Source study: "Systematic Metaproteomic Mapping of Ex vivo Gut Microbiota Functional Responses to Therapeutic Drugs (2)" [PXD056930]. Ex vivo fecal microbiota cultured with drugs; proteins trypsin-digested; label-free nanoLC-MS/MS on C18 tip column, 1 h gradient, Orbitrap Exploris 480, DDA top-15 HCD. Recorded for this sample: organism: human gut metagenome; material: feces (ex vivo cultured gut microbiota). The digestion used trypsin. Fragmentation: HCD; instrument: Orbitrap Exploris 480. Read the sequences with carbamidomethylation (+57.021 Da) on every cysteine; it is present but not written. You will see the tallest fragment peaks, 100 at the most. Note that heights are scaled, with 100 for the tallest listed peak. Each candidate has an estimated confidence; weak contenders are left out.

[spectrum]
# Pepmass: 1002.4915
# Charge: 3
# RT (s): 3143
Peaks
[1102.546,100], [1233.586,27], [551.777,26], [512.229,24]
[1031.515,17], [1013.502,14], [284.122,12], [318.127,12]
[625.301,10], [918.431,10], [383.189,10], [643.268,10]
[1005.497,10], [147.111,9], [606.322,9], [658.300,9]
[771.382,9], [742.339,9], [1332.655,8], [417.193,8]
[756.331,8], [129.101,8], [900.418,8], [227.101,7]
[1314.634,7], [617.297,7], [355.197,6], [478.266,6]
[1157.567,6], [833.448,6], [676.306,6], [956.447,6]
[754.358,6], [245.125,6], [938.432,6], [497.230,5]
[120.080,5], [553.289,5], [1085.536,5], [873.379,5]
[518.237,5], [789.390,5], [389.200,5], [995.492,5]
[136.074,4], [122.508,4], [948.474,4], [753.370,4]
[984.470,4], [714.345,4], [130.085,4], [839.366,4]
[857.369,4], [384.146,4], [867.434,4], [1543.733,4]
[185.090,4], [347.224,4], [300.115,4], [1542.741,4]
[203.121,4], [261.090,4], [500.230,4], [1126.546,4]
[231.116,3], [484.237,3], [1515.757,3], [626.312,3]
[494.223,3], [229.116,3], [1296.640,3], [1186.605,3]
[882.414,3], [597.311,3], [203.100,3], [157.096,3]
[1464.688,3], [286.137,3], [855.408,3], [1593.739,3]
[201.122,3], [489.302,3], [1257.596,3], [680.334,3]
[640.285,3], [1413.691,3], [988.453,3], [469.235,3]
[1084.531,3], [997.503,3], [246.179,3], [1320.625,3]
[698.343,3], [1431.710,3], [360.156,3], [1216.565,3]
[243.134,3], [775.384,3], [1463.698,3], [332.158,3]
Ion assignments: y1 at 147.111; y2 at 246.179; y3 at 347.224; y4 at 478.266; y5 at 606.322; y7 at 833.448; y8 at 948.474; y9 at 1005.497; y10 at 1102.546; y10(2+) at 551.777; y11 at 1233.586; y11(2+) at 617.297; y12 at 1332.655; y13 at 1463.698; b2 at 203.100; b3 at 318.127; b4 at 417.193; b5 at 518.237; b7 at 676.306; b8 at 789.390; b9 at 918.431; b10 at 1031.515; b12 at 1257.596; b13 at 1314.634; b14 at 1413.691; b15 at 1542.741; y1-H2O at 129.101; y1-NH3 at 130.085; y9-NH3 at 988.453; y10-H2O at 1084.531; y11-NH3 at 1216.565; b2-H2O at 185.090; b3-H2O at 300.115; b5-H2O at 500.230; b7-H2O at 658.300; b8-H2O at 771.382; b9-H2O at 900.418; b10-H2O at 1013.502; a4 at 389.200; GV internal at 157.096; VT internal at 201.122; MV-CO internal at 203.121; PE internal at 227.101; VE internal at 229.116; MV internal at 231.116; EM internal at 261.090; PEG internal at 284.122; EGV internal at 286.137; MTV internal at 332.158; VEM internal at 360.156; PEGV internal at 383.189; PGDN internal at 384.146; PGDNI internal at 497.230; PEGVE internal at 512.229; PEGVEM internal at 643.268; b15+i at 1543.733
Proposed peptide: TTDVTGTIELPEGVEMVMPGDNIQMTVK (confident)
Elemental formula: C127H213N31O46S3
Calculated monoisotopic mass: 3004.4443 Da
Matched intensity: 72%
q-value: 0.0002
Order taken from the database: G6-T7, P11-E12, N22-I23